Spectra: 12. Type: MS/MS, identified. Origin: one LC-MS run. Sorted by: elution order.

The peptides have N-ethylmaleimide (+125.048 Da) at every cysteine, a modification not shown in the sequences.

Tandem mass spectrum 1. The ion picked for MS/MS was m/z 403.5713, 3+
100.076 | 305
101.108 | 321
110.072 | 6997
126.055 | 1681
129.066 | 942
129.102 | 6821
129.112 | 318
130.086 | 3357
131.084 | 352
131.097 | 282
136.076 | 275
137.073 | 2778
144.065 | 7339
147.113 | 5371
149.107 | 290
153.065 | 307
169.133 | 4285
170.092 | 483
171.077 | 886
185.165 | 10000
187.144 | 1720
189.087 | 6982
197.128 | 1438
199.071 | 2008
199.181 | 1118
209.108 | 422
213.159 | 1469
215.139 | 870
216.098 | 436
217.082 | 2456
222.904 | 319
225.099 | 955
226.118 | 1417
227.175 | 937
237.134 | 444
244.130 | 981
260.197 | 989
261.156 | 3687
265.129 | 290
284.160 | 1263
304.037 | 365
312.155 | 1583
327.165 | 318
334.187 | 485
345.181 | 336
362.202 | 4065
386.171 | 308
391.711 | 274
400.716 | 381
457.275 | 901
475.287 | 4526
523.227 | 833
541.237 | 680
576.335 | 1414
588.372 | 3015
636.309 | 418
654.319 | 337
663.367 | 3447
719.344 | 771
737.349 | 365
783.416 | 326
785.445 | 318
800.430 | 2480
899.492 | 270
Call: VIPVHSGSATLK - very strong
Modifications: none; Share of listed intensity explained: 40%; Precursor neutral mass: 1207.692 Da; Termini: one end was not made by the enzyme
Ion assignments:
- 147.113: y1
- 260.197: y2
- 576.335: y6
- 663.367: y7
- 800.430: y8
- 400.716: y8^2
- 899.492: y9
- 213.159: b2
- 129.102: y1-18
- 130.086: y1-17
- 391.711: y8-18^2
- 185.165: a2
- 216.098: GSA internal
- 334.187: PVH internal
- 101.108: imm K
- 110.072: imm H

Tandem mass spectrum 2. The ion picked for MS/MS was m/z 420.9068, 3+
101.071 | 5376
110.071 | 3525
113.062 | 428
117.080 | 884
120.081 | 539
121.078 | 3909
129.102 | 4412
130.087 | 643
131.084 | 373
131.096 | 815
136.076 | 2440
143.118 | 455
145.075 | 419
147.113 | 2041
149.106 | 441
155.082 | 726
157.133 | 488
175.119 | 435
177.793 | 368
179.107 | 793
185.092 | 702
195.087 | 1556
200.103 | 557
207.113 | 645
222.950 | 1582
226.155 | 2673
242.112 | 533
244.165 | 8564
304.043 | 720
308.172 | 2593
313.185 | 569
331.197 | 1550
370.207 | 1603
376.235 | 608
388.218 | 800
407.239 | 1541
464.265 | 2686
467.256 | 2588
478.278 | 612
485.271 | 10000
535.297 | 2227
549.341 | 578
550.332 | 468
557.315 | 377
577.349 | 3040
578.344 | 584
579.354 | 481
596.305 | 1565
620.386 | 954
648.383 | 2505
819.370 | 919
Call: LGHVGLAQPGSPK - very strong
Modifications: none; Share of listed intensity explained: 74%; Precursor neutral mass: 1259.699 Da; Termini: one end was not made by the enzyme
Ion assignments:
- 147.113: y1
- 244.165: y2
- 331.197: y3
- 388.218: y4
- 485.271: y5
- 308.172: b3
- 407.239: b4
- 464.265: b5
- 577.349: b6
- 648.383: b7
- 129.102: y1-18
- 130.087: y1-17
- 226.155: y2-18
- 313.185: y3-18
- 370.207: y4-18
- 467.256: y5-18
- 596.305: y6-17
- 143.118: a2
- 620.386: a7
- 155.082: PG internal
- 185.092: SP internal
- 195.087: GH internal
- 200.103: AQ internal
- 242.112: PGS internal
- 101.071: imm Q
- 110.071: imm H

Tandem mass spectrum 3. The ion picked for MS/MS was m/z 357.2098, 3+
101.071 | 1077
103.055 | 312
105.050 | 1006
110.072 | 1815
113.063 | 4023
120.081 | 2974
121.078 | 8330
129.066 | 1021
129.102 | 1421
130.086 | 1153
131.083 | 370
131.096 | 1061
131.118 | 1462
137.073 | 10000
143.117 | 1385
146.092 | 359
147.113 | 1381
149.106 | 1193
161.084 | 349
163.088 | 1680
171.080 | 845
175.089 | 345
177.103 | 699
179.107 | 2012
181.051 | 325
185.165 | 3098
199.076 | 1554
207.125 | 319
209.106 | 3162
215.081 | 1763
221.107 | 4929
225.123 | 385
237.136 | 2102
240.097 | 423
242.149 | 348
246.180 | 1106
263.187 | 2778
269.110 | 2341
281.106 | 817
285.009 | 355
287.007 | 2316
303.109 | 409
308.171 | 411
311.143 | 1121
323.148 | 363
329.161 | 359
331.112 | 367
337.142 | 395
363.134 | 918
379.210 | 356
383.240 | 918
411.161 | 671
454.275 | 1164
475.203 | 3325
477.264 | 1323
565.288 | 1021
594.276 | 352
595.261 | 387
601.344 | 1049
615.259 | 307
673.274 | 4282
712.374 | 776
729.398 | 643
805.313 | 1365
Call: VLQQFAHVK - strong
Modifications: none; Share of listed intensity explained: 21%; Precursor neutral mass: 1068.608 Da; Termini: one end was not made by the enzyme
Ion assignments:
- 147.113: y1
- 246.180: y2
- 383.240: y3
- 454.275: y4
- 601.344: y5
- 729.398: y6
- 129.102: y1-18
- 130.086: y1-17
- 712.374: y6-17
- 477.264: y8-17^2
- 185.165: a2
- 101.071: imm Q
- 110.072: imm H
- 120.081: imm F

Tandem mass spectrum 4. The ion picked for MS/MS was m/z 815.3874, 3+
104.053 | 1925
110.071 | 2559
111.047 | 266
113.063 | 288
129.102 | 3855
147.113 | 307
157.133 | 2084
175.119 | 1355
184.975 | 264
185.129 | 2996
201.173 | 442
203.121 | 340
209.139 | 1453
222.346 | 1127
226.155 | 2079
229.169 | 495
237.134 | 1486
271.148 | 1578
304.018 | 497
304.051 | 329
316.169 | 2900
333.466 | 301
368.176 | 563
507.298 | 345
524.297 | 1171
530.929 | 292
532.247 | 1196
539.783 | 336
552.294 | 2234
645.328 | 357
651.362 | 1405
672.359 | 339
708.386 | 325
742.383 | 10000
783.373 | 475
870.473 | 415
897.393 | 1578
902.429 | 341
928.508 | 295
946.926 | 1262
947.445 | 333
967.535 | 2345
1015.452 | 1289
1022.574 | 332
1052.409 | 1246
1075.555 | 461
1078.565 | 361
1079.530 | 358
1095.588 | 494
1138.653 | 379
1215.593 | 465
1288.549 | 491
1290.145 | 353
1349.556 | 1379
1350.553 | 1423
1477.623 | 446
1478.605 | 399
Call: ALMVHVGGDNMSDQPKPLGGGGER with a sodium ion in place of a proton (+21.982 Da) (unlocalised) - strong
Precursor neutral mass: 2443.140 Da
Ion assignments:
- 175.119: y1
- 532.247: y6
- 645.328: y7
- 742.383: y8
- 870.473: y9
- 967.535: y10
- 1095.588: y11
- 897.393: y18^2
- 946.926: y19^2
- 1015.452: y20^2
- 185.129: b2
- 316.169: b3
- 552.294: b5
- 651.362: b6
- 708.386: b7
- 1349.556: b13
- 1477.623: b14
- 1078.565: y11-17
- 539.783: y11-17^2
- 157.133: a2
- 524.297: a5
- 209.139: VH-28 internal
- 226.155: PK internal
- 237.134: VH internal
- 368.176: MVH internal
- 104.053: imm M
- 110.071: imm H
- 1350.553: b13 M+1

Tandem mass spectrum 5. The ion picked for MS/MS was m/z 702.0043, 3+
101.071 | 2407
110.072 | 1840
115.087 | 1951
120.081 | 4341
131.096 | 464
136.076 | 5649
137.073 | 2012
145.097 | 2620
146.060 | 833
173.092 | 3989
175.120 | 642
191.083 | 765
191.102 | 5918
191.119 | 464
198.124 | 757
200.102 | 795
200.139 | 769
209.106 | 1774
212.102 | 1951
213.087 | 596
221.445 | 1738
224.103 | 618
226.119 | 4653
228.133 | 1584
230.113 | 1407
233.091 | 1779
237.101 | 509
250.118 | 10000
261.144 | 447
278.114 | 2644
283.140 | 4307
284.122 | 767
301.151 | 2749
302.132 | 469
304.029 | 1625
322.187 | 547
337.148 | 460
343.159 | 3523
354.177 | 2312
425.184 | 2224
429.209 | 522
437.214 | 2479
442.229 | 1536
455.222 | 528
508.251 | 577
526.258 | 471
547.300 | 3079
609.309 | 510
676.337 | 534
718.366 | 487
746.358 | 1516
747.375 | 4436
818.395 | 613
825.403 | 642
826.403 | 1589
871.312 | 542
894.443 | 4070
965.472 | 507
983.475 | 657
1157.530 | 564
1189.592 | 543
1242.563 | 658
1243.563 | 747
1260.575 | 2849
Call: NYFLAHPMQSAPQGATAQTA - strong
Modifications: none; Share of listed intensity explained: 64%; Precursor neutral mass: 2102.991 Da; Termini: one end was not made by the enzyme
Ion assignments:
- 191.102: y2
- 747.375: y8
- 278.114: b2
- 425.184: b3
- 609.309: b5
- 746.358: b6
- 1260.575: b11
- 173.092: y2-18
- 301.151: y3-18
- 302.132: y3-17
- 825.403: b7-18
- 826.403: b7-17
- 1242.563: b11-18
- 1243.563: b11-17
- 250.118: a2
- 718.366: a6
- 198.124: PQ-28 internal
- 200.102: AQ internal
- 209.106: AH internal
- 212.102: QT-18 internal
- 226.119: PQ internal
- 230.113: QT internal
- 283.140: PQG internal
- 322.187: LAH internal
- 354.177: APQG internal
- 101.071: imm Q
- 110.072: imm H
- 120.081: imm F
- 136.076: imm Y

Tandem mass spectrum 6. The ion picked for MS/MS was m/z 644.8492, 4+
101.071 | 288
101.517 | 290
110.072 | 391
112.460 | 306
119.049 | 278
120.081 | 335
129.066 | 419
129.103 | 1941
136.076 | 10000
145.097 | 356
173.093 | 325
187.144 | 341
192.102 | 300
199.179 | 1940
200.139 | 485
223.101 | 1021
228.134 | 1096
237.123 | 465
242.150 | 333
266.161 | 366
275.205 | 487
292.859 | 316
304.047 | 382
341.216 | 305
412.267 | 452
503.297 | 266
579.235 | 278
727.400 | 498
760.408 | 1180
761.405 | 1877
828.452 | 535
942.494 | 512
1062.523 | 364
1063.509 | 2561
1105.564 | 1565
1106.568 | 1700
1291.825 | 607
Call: AGYTADKPLTINLLYNTSDLHKK - strong
Modifications: none; Share of listed intensity explained: 63%; Precursor neutral mass: 2575.368 Da; Termini: one end was not made by the enzyme
Ion assignments:
- 275.205: y2
- 412.267: y3
- 727.400: y6
- 828.452: y7
- 942.494: y8
- 1105.564: y9
- 129.066: b2
- 579.235: b6
- 129.103: y1-18
- 101.071: a2
- 145.097: TA-28 internal
- 173.093: TA internal
- 200.139: IN-28 internal
- 228.134: IN internal
- 266.161: HK internal
- 341.216: INL internal
- 110.072: imm H
- 136.076: imm Y
- 1106.568: y9 M+1

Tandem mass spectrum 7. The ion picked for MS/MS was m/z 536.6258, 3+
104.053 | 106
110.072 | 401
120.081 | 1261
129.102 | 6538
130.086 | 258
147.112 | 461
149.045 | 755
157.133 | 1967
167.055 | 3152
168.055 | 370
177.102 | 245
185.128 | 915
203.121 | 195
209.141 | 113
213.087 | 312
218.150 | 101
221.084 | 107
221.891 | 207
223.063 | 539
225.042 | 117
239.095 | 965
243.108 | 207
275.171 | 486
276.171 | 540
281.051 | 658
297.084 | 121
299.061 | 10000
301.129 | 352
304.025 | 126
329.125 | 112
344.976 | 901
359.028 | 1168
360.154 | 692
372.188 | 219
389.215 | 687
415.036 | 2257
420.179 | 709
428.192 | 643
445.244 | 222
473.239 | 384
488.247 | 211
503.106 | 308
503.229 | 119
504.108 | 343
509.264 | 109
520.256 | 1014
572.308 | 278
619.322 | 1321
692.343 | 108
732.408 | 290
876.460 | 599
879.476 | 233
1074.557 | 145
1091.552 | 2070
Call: LAGFKPDFIVMNGAK - very strong
Modifications: none; Share of listed intensity explained: 44%; Precursor neutral mass: 1606.856 Da; Termini: one end was not made by the enzyme
Ion assignments:
- 147.112: y1
- 218.150: y2
- 275.171: y3
- 520.256: y5
- 619.322: y6
- 732.408: y7
- 879.476: y8
- 1091.552: y10
- 185.128: b2
- 389.215: b4
- 876.460: b8
- 129.102: y1-18
- 130.086: y1-17
- 372.188: y4-17
- 503.229: y5-17
- 157.133: a2
- 243.108: NGA internal
- 360.154: PDF internal
- 473.239: PDFI internal
- 488.247: FKPD internal
- 572.308: PDFIV internal
- 104.053: imm M
- 120.081: imm F

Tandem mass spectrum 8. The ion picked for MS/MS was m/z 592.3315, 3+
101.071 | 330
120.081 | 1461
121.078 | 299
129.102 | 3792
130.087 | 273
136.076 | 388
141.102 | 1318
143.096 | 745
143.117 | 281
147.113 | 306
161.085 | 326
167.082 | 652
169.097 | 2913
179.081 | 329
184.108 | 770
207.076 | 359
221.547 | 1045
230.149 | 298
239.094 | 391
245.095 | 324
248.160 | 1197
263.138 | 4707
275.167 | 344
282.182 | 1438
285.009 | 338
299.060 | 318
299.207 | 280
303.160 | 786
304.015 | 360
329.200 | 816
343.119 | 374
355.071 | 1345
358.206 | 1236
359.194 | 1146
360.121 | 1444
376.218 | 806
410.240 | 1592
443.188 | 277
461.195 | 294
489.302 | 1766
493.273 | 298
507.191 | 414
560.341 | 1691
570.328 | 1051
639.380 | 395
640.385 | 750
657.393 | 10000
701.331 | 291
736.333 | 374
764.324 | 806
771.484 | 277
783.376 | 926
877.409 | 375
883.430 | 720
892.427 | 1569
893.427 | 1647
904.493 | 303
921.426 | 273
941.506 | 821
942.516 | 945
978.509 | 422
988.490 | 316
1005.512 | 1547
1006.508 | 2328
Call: LKPM(+15.99)DFSGIIPALQTK - very strong
Modifications: oxidation on M4; Share of listed intensity explained: 56%; Precursor neutral mass: 1773.973 Da; Termini: one end was not made by the enzyme
Ion assignments:
- 147.113: y1
- 248.160: y2
- 376.218: y3
- 489.302: y4
- 560.341: y5
- 657.393: y6
- 329.200: y6^2
- 892.427: b8
- 1005.512: b9
- 129.102: y1-18
- 130.087: y1-17
- 230.149: y2-18
- 358.206: y3-18
- 359.194: y3-17
- 639.380: y6-18
- 941.506: b9-64
- 282.182: IPA internal
- 360.121: PM(+15.99)D internal
- 410.240: PALQ internal
- 507.191: PM(+15.99)DF internal
- 101.071: imm Q
- 120.081: imm F
- 893.427: b8 M+1
- 942.516: b9-64 M+1

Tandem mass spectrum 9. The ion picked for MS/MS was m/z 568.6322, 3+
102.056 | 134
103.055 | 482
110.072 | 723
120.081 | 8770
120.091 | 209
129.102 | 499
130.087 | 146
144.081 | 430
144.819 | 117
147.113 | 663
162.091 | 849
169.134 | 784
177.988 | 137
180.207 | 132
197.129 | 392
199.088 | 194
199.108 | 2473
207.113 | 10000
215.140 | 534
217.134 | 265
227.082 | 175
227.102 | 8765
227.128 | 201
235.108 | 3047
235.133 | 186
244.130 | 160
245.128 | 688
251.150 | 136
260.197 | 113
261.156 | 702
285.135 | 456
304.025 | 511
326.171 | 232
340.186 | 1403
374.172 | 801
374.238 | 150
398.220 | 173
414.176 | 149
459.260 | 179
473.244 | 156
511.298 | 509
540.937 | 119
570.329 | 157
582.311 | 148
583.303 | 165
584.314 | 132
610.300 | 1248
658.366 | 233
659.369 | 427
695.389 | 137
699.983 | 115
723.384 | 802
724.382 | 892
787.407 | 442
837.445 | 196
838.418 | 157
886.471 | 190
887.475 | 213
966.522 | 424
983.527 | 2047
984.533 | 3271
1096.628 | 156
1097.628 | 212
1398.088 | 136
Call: SFFPEIPVEFHINK - very strong
Modifications: none; Share of listed intensity explained: 81%; Precursor neutral mass: 1702.875 Da; Termini: one end was not made by the enzyme
Ion assignments:
- 147.113: y1
- 261.156: y2
- 374.238: y3
- 511.298: y4
- 658.366: y5
- 787.407: y6
- 886.471: y7
- 983.527: y8
- 1096.628: y9
- 235.108: b2
- 129.102: y1-18
- 130.087: y1-17
- 244.130: y2-17
- 207.113: a2
- 169.134: PV-28 internal
- 197.129: PV internal
- 199.108: PE-28 internal
- 217.134: FP-28 internal
- 227.102: PE internal
- 245.128: FP internal
- 251.150: HI internal
- 285.135: FH internal
- 326.171: PVE internal
- 340.186: PEI internal
- 374.172: FPE internal
- 398.220: FHI internal
- 414.176: EFH internal
- 610.300: PVEFH internal
- 723.384: PVEFHI internal
- 102.056: imm E
- 110.072: imm H
- 120.081: imm F
- 887.475: y7 M+1
- 1097.628: y9 M+1

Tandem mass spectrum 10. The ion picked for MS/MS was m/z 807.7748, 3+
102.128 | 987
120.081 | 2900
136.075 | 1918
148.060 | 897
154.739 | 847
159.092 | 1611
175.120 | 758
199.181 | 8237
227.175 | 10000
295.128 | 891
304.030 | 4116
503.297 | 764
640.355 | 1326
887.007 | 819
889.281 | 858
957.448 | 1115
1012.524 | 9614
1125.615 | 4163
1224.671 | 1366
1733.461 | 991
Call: LLLPASSNSQWVLPFQHSLQR - strong
Modifications: none; Share of listed intensity explained: 75%; Precursor neutral mass: 2420.303 Da; Termini: one end was not made by the enzyme
Ion assignments:
- 175.120: y1
- 503.297: y4
- 640.355: y5
- 1012.524: y8
- 1125.615: y9
- 1224.671: y10
- 227.175: b2
- 199.181: a2
- 120.081: imm F
- 159.092: imm W

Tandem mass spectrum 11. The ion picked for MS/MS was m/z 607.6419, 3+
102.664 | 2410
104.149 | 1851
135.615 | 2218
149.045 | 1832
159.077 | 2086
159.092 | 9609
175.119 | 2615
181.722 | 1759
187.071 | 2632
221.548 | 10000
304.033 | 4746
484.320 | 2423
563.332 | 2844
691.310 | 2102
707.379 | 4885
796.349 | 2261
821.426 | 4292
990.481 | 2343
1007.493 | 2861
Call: GEVNLGMIWNGSAFVAR - strong
Modifications: none; Share of listed intensity explained: 52%; Precursor neutral mass: 1819.904 Da; Termini: one end was not made by the enzyme
Ion assignments:
- 175.119: y1
- 563.332: y5
- 707.379: y7
- 821.426: y8
- 1007.493: y9
- 187.071: b2
- 990.481: y9-17
- 159.077: a2
- 159.092: imm W

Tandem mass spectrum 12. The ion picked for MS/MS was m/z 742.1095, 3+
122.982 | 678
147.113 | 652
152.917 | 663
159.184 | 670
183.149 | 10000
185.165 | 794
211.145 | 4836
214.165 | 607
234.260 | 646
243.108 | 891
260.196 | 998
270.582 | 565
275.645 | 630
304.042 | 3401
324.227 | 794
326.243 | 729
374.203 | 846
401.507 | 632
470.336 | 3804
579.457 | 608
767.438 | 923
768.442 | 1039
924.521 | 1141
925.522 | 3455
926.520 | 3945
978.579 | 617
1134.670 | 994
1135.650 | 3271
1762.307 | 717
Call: VIINQQAPLIPIYYQPLIK - strong
Modifications: none; Share of listed intensity explained: 22%; Precursor neutral mass: 2223.307 Da; Termini: one end was not made by the enzyme
Ion assignments:
- 147.113: y1
- 260.196: y2
- 470.336: y4
- 924.521: y7
- 1134.670: y9
- 326.243: b3
- 767.438: b7
- 185.165: a2
- 324.227: PLI internal

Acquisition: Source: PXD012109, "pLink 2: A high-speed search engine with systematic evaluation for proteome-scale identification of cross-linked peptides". The specimen is from Escherichia coli. E. coli BL21 grown in unlabeled or 15N M9, cells mixed 1:1; periplasmic proteins released by osmotic shock with NEM, TCA precipitated, trypsin digested, fractionated; nano LC-MS/MS on Q Exactive HF. Recorded for this sample: material: periplasmic proteins; medium: M9 medium; mixed: unlabeled and 15N-labeled cells; fraction: 7. Proteins were subjected to digestion with trypsin. Ion dissociation was performed by HCD.